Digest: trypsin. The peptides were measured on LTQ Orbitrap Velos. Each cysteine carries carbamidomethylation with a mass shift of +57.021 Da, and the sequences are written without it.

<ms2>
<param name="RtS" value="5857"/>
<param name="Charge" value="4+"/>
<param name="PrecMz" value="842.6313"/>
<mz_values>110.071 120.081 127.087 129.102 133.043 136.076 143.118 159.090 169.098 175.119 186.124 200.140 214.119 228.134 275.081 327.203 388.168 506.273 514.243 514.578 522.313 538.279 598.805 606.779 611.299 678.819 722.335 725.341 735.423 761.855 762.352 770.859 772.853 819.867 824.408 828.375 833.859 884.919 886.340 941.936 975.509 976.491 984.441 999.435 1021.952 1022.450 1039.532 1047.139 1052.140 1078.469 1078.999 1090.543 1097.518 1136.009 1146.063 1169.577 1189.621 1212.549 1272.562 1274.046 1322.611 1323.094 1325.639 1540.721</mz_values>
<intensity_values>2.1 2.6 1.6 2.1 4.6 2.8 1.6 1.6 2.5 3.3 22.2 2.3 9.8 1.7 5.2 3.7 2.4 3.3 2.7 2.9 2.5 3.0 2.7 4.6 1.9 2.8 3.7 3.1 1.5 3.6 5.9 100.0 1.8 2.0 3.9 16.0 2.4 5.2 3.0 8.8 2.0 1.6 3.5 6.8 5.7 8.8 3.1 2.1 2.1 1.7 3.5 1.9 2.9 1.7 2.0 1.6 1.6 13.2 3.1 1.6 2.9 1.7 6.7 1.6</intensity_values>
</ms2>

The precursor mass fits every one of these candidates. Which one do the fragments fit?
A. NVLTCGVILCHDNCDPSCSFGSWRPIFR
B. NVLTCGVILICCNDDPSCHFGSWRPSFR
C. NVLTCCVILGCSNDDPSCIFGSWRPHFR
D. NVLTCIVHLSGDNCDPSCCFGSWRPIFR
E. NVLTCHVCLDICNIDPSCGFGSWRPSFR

E

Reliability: high
Fragment matches:
imm(H)	110.071
imm(F)	120.081
imm(C(cam))	133.043
imm(W)	159.090
y1	175.119
a2	186.124
internal NI-CO	200.140
b2	214.119
internal NI	228.134
internal CN	275.081
b3	327.203
internal ICN	388.168
y4	506.273
y13 3+	514.243
y13 3+ iso1	514.578
y10 2+	598.805
b10 2+	606.779
y11 2+	678.819
y12 2+	722.335
b6	725.341
y13-H2O 2+	761.855
y13-NH3 2+	762.352
y13 2+	770.859
y14-NH3 2+	819.867
b7	824.408
y14 2+	828.375
y15 2+	884.919
y16 2+	941.936
b8	984.441
y17 2+	1021.952
y17 2+ iso1	1022.450
y26 3+	1052.140
b9	1097.518
y19 2+	1136.009
b10	1212.549
y21 2+	1272.562
b11	1325.639
y13	1540.721